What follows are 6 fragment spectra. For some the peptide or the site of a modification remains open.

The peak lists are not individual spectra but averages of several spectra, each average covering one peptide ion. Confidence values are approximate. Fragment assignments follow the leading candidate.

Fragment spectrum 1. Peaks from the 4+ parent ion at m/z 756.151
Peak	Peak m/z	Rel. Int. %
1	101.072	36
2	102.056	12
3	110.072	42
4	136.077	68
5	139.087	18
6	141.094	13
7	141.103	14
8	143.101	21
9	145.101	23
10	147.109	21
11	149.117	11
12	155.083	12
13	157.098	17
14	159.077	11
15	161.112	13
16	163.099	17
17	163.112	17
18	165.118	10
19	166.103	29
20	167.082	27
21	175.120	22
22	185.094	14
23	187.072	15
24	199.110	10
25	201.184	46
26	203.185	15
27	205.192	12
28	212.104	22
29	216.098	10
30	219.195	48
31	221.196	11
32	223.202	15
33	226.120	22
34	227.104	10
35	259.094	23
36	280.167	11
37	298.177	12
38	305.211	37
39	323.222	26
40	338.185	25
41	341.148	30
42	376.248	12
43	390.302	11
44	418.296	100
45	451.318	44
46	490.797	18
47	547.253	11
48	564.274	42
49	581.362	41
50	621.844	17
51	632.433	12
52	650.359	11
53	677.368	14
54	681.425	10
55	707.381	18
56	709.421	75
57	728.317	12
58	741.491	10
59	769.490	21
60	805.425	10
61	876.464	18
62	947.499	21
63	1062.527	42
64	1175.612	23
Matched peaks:
101.072,imm(Q)
102.056,imm(E)
136.077,imm(Y)
175.120,y1
280.167,internal PSL-H2O
298.177,internal PSL
305.211,cleaved tag
338.185,y2
341.148,internal PQD
390.302,a1
418.296,b1
547.253,y4-NH3
564.274,y4
581.362,b2
677.368,y5
681.425,a3
709.421,b3
805.425,y6
876.464,y7
947.499,y8
1062.527,y9
1175.612,y10
Proposed peptide: (itraq8)-LYQPQDATTNPSLILN(deam)AAQIPEYR
How sure: 0.99
Modifications: an iTRAQ 8-plex tag on the N-terminus and deamidation on N16
Calculated monoisotopic mass: 3020.5762 Da
Bond coverage: 12 of 23
Protein's organism: Escherichia coli

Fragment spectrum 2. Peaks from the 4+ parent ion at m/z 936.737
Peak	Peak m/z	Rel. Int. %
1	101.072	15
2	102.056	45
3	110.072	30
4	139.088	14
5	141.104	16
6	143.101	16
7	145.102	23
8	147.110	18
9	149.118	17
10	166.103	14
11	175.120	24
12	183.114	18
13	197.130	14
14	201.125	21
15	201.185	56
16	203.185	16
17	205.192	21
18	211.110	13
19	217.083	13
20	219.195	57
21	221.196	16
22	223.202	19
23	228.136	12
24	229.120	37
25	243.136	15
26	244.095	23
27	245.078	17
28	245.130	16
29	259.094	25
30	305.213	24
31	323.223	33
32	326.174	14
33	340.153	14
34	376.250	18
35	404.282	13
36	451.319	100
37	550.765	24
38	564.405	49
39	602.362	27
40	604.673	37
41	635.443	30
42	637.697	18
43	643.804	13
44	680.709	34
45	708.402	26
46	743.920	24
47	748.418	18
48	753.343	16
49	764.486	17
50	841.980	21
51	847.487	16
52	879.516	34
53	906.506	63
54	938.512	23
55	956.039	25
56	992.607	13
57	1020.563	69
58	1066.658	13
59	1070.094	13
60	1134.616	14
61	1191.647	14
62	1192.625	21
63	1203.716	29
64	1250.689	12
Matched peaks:
101.072,imm(Q)
102.056,imm(E)
175.120,y1
305.213,cleaved tag
340.153,y5-NH3^2+
404.282,b1
753.343,y6
938.512,b13-H2O^2+
Proposed peptide: (itraq8)-VGK(itraq8)EGVITVEDGTGLQDELDVVEGMQFDR
How sure: 0.60

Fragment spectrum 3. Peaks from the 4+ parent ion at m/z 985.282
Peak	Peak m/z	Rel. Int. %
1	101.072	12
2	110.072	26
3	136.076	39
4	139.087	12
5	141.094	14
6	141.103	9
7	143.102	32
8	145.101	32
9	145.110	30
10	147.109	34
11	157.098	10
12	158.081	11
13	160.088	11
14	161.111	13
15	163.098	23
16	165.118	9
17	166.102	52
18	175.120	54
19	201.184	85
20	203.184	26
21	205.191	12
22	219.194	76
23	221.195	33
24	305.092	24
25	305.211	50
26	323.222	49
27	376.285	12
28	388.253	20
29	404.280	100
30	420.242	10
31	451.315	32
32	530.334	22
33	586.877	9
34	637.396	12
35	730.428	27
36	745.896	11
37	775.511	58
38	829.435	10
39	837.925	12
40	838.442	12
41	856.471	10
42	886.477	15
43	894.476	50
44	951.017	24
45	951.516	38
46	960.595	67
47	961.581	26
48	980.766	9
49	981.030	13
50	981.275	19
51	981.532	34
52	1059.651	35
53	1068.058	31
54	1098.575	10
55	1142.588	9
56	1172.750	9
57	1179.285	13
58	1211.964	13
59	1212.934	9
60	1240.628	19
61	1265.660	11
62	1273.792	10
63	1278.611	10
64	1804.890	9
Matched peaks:
101.072,imm(Q)
136.076,imm(Y)
175.120,y1
305.211,cleaved tag
376.285,a1
388.253,y4^2+
404.280,b1
530.334,y7^2+
586.877,y8^2+
637.396,y9^2+
730.428,y11^2+
745.896,b11^2+
775.511,y4
829.435,b13-NH3^2+
837.925,b13^2+
894.476,b14^2+
951.017,b15^2+
951.516,b15^2+ 13C
960.595,y6
980.766,precursor-H2O^4+
981.030,precursor-NH3^4+
981.275,precursor-NH3^4+ 13C
981.532,precursor-NH3^4+ 13C2
1059.651,y7
1068.058,b17^2+
1172.750,y8
1273.792,y9
Proposed peptide: (itraq8)-VLENAEGDRTTPSIIAYTQDGETLVGQPAK(itraq8)R
How sure: 0.90
Modifications: an iTRAQ 8-plex tag on the N-terminus and an iTRAQ 8-plex tag on K30
Calculated monoisotopic mass: 3937.1006 Da
Bond coverage: 13 of 30
Protein's organism: Escherichia coli

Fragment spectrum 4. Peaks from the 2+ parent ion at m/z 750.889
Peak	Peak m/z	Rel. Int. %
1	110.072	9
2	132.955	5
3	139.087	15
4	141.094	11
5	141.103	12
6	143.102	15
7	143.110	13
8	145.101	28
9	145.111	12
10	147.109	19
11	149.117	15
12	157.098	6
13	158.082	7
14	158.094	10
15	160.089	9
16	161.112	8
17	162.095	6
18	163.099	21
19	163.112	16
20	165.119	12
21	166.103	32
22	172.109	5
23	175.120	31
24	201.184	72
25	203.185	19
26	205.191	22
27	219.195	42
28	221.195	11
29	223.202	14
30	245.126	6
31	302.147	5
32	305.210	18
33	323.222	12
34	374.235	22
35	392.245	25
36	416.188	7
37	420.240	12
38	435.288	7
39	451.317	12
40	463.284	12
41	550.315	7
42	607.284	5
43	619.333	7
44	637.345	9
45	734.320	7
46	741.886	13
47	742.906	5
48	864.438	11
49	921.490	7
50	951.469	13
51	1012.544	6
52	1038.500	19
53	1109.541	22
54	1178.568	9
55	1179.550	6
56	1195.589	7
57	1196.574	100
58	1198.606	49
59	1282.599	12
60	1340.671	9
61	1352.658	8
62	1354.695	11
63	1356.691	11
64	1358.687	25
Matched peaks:
158.094,y1-NH3
175.120,y1
245.126,y2-NH3
302.147,y3-NH3
305.210,cleaved tag
392.245,b1
416.188,y5-NH3
435.288,a2
463.284,b2
550.315,b3
619.333,b4-H2O
637.345,b4
734.320,y9-NH3
741.886,precursor-H2O^2+
921.490,b8
951.469,y11
1038.500,y12
1109.541,y13
Proposed peptide: (itraq8)-SASSLGGGFGGGSR
How sure: 0.99
Modifications: an iTRAQ 8-plex tag on the N-terminus
Calculated monoisotopic mass: 1499.7635 Da
Bond coverage: 6 of 13

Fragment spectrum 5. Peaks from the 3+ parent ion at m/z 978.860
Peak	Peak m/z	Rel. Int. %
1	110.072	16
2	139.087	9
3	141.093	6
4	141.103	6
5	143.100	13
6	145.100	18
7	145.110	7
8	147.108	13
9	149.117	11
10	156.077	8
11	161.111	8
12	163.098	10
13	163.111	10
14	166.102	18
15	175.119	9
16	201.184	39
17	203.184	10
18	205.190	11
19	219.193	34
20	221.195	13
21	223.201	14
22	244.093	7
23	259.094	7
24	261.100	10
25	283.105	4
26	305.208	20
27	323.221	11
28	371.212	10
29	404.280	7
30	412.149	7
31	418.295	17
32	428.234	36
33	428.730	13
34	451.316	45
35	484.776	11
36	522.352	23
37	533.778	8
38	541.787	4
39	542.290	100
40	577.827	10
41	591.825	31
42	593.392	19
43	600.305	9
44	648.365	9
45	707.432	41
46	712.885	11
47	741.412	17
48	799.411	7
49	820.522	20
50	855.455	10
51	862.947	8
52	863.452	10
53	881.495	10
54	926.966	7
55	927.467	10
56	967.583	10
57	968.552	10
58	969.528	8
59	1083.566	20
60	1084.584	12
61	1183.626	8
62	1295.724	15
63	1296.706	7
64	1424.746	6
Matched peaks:
110.072,imm(H)
305.208,cleaved tag
371.212,b4^2+
418.295,b1
428.234,b5^2+
428.730,b5^2+ 13C
484.776,b6^2+
533.778,b7-NH3^2+
542.290,b7^2+
591.825,b8^2+
648.365,b9^2+
712.885,b10^2+
741.412,b4
855.455,b5
927.467,b14^2+
968.552,b6
1083.566,b7
1084.584,b7 13C
1295.724,b9
1296.706,b9 13C
1424.746,b10
Proposed peptide: (itraq8)-LGEHNIDVLEGN(deam)EQFIN(deam)AAK(itraq8)I
How sure: 0.98
Modifications: an iTRAQ 8-plex tag on the N-terminus, deamidation on N12, deamidation on N17 and an iTRAQ 8-plex tag on K20
Calculated monoisotopic mass: 2933.5596 Da
Bond coverage: 9 of 20

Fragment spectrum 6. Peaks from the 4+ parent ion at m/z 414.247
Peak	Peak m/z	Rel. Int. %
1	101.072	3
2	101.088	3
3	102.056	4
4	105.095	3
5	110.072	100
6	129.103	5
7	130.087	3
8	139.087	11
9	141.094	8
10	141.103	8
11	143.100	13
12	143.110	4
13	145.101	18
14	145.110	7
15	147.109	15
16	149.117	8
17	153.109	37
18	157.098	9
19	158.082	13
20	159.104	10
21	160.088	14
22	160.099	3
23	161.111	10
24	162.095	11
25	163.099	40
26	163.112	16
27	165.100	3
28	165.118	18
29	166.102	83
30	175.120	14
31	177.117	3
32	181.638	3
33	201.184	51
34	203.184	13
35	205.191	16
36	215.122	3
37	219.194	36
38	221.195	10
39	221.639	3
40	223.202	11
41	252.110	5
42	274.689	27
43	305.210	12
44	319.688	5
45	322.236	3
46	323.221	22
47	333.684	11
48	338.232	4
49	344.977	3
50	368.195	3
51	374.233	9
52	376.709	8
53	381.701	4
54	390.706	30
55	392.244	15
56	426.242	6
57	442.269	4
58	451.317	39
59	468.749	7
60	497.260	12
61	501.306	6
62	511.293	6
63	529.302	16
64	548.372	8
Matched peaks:
110.072,imm(H)
274.689,y2^2+
305.210,cleaved tag
333.684,b3^2+
381.701,b4-H2O^2+
390.706,b4^2+
392.244,b1
451.317,y1
468.749,b6^2+
497.260,b7^2+
501.306,a2
511.293,b2-H2O
529.302,b2
548.372,y2
Proposed peptide: (itraq8)-SHHNVGGLPK(itraq8)
How sure: 0.99
Modifications: an iTRAQ 8-plex tag on the N-terminus and an iTRAQ 8-plex tag on K10
Calculated monoisotopic mass: 1652.9572 Da
Bond coverage: 8 of 9
Protein's organism: Escherichia coli

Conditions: Organism of origin: Escherichia coli. How were the ions fragmented? By HCD.